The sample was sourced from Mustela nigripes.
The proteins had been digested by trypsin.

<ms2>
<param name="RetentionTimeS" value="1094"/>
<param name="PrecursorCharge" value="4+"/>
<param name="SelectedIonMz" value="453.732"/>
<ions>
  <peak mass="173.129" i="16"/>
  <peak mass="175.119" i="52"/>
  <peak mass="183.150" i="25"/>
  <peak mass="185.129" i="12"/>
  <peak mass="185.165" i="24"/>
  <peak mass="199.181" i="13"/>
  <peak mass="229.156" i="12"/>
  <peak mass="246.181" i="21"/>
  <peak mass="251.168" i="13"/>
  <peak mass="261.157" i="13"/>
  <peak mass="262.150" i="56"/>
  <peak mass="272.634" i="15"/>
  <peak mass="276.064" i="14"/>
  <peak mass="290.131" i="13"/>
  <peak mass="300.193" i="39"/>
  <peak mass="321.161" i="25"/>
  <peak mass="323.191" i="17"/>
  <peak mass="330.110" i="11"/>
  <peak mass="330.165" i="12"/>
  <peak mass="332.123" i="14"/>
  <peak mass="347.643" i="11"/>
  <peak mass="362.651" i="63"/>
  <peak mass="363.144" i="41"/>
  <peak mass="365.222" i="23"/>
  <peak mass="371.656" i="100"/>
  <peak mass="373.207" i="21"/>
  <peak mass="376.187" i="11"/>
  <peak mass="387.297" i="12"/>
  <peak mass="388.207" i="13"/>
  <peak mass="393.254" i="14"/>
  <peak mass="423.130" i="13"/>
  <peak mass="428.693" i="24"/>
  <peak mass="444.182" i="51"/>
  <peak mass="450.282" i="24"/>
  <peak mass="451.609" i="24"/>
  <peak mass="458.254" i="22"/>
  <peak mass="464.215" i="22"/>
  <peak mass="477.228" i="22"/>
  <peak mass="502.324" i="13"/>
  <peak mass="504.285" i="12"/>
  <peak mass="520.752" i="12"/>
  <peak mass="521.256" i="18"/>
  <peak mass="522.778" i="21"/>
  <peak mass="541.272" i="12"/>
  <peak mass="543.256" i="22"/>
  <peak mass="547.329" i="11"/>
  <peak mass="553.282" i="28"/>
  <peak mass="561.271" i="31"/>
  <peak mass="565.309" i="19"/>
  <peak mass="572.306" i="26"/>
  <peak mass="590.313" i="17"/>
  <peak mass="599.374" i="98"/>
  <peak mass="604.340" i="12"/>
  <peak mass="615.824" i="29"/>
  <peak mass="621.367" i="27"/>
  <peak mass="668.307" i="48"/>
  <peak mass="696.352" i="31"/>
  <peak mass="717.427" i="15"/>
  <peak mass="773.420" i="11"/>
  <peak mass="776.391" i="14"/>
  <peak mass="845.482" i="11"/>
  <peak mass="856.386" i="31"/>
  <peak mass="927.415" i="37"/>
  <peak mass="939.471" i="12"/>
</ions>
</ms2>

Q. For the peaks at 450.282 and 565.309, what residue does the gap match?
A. The residue matching the gap of 115.027 is aspartate (D), residue mass 115.027.

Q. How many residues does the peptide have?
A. The peptide is 15 residues long.

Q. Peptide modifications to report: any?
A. Yes - carbamidomethylation on C10.

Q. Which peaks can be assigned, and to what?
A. {"y1": 175.119, "y3": 450.282, "y4": 565.309, "y5": 696.352, "y6": 856.386, "y6++": 428.693, "y7": 927.415, "y7++": 464.215, "y8++": 520.752, "y13+++": 521.256, "b3": 388.207, "b6++": 330.165, "b5-H2O++": 272.634, "b6-H2O++": 321.161}

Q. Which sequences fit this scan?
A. LHHSSPILAC[Carbamidomethyl]MDFKR, 0.99

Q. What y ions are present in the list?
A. y1, y3, y4, y5, y6, y7, y8 and y13.

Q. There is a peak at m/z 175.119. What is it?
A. The peak at m/z 175.119 is y1: the last residue (R), charge 1+.

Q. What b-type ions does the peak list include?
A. b3 and b6.

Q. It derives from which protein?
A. Zona pellucida binding protein 2 (ZPBP2, M3YU46, Mustela putorius), residues 45 to 59.